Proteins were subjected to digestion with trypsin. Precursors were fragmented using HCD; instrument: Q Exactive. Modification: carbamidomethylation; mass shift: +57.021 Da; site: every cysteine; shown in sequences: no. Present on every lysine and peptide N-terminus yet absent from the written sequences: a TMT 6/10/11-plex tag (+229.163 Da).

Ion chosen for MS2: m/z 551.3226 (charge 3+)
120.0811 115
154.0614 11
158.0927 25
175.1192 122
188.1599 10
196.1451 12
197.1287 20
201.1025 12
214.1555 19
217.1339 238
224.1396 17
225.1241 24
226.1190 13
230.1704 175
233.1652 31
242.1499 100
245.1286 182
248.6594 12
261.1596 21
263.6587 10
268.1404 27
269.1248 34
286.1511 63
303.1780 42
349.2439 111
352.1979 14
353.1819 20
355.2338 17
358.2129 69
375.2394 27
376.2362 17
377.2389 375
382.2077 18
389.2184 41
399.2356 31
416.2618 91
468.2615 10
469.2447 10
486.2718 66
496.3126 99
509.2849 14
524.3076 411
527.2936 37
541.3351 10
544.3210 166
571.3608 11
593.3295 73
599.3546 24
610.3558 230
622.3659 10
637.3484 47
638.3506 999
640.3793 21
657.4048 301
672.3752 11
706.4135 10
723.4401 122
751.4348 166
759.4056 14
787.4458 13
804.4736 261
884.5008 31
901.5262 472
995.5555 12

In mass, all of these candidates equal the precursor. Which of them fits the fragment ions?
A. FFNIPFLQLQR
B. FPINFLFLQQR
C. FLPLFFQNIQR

Select A (FFNIPFLQLQR).

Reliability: 99%
Peak annotations: {"638.3506": "b3", "901.5262": "y7", "524.3076": "b2", "377.2389": "b1", "657.4048": "y5", "804.4736": "y6", "217.1339": "internal PF-CO", "610.3558": "a3", "245.1286": "internal PF", "230.1704": "tag ion", "751.4348": "b4", "544.3210": "y4", "175.1192": "y1", "723.4401": "a4", "120.0811": "Imm-F", "349.2439": "a1", "242.1499": "internal LQ", "496.3126": "a2", "416.2618": "y3", "358.2129": "internal IPF", "486.2718": "internal PFLQ", "286.1511": "y2-NH3", "303.1780": "y2", "389.2184": "internal FLQ", "527.2936": "y4-NH3", "399.2356": "y3-NH3", "233.1652": "internal FL-CO", "884.5008": "y7-NH3", "158.0927": "y1-NH3", "599.3546": "internal PFLQL", "261.1596": "internal FL", "640.3793": "y5-NH3", "214.1555": "internal LQ-CO", "355.2338": "internal LQL", "787.4458": "y6-NH3", "995.5555": "b6"}